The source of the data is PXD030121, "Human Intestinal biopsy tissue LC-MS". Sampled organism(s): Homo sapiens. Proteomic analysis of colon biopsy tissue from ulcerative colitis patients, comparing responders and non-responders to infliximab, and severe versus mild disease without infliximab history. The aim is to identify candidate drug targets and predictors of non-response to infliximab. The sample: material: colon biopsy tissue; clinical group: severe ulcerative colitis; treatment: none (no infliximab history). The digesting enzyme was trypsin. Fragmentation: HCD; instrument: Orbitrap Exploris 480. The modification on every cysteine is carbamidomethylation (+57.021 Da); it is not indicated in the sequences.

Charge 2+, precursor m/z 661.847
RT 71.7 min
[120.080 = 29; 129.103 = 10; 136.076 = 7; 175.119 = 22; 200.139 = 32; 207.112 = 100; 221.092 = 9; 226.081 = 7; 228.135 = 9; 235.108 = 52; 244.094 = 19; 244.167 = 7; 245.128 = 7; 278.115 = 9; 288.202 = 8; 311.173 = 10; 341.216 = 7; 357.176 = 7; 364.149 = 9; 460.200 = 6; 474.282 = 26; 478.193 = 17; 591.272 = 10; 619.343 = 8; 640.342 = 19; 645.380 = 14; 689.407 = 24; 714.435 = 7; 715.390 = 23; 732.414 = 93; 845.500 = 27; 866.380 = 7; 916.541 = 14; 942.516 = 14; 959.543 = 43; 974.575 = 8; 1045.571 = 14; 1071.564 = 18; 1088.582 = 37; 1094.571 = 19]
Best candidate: SFENISK[+43.0058]WLR
Certainty: 0.90
Competing matches: none
PTMs: carbamylation on K7 | Chemical formula: C60H91N17O17 | Explained intensity: 76% | Source protein: Ras-related protein Rab-10 (RAB10, P61026) | Protein's organism: Homo sapiens | Measured neutral mass: 1321.679 Da | Order not fixed by the main ion series: S1-F2
Matched peaks:
* 120.080 = immonium F
* 175.119 = y(1)
* 200.139 = int. NI-28
* 207.112 = a(2)
* 226.081 = int. EN-18
* 228.135 = int. NI
* 235.108 = b(2)
* 244.094 = int. EN
* 288.202 = y(2)
* 357.176 = int. ENI
* 364.149 = b(3)
* 474.282 = y(3)
* 478.193 = b(4)
* 591.272 = b(5)
* 645.380 = y(4)
* 715.390 = y(5)-17
* 732.414 = y(5)
* 845.500 = y(6)
* 942.516 = y(7)-17
* 959.543 = y(7)
* 1071.564 = y(8)-17
* 1088.582 = y(8)